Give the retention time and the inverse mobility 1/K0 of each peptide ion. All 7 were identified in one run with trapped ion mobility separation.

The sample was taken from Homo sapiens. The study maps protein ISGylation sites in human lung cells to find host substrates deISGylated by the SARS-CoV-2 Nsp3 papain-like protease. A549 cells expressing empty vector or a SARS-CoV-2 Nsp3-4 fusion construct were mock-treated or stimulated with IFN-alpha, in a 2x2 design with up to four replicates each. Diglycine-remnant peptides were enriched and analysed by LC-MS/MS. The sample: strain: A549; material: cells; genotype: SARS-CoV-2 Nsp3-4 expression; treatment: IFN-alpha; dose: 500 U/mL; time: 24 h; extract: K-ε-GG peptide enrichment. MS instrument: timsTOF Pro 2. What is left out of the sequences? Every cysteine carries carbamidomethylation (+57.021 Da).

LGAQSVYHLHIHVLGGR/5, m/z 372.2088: 32.1 min, 1/K0 0.727
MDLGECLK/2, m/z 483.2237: 29.9 min, 1/K0 0.801
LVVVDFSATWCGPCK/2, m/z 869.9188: 43.0 min, 1/K0 1.022
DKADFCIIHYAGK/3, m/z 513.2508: 31.1 min, 1/K0 0.805
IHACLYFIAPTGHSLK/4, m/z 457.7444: 34.9 min, 1/K0 0.789
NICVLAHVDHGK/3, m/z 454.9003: 24.8 min, 1/K0 0.720
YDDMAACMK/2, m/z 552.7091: 24.4 min, 1/K0 0.840